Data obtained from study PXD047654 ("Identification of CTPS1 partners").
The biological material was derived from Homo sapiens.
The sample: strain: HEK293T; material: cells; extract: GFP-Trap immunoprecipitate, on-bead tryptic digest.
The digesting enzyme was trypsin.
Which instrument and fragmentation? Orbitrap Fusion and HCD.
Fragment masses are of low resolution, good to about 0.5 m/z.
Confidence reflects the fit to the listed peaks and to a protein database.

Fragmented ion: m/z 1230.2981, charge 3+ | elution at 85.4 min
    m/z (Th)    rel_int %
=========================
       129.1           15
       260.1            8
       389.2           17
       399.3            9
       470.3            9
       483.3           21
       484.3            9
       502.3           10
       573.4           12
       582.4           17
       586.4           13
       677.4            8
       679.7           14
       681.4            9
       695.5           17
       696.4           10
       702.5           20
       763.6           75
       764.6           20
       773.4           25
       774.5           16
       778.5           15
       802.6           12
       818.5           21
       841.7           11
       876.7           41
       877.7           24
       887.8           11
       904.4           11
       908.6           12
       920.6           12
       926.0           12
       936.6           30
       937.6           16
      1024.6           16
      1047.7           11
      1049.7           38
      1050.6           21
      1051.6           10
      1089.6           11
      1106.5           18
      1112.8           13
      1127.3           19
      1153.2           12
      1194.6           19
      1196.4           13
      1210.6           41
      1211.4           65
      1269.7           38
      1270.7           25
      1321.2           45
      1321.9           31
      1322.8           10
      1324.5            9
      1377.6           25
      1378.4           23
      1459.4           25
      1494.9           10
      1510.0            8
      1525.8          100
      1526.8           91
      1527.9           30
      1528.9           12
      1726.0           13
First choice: MKEIAEAYLGYPVTNAVITVPAYFNDSQRQATK (high, 99%)
Modifications: none
Molecular formula: C166H258N42O51S
Monoisotopic mass: 3687.8607 Da
Matched intensity: 63%
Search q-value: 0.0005
Source protein: Heat shock 70 kDa protein 1A (HSPA1A, P0DMV8)
Protein positions: 127-159
Organism: Homo sapiens
Assigned peaks: 818.5 [y(7)]; 1047.7 [y(9)]; 1194.6 [y(10)]; 679.7 [y(11) 2+]; 1525.8 [y(13)]; 763.6 [y(13) 2+]; 1726.0 [y(15)]; 1112.8 [y(20) 2+]; 1210.6 [y(22) 2+]; 1321.2 [y(24) 2+]; 1377.6 [y(25) 2+]; 260.1 [b(2)]; 389.2 [b(3)]; 502.3 [b(4)]; 573.4 [b(5)]; 702.5 [b(6)]; 773.4 [b(7)]; 936.6 [b(8)]; 1049.7 [b(9)]; 1106.5 [b(10)]; 1269.7 [b(11)]; 876.7 [b(16) 2+]; 926.0 [b(17) 2+]; 129.1 [y(1)-H2O]; 586.4 [y(5)-NH3]; 1153.2 [y(21)-H2O 2+]; 1089.6 [b(10)-NH3]; 908.6 [a(8)]; 774.5 [b(7) isotope]; 937.6 [b(8) isotope]; 1050.6 [b(9) isotope]; 1270.7 [b(11) isotope]; 1526.8 [y(13) isotope]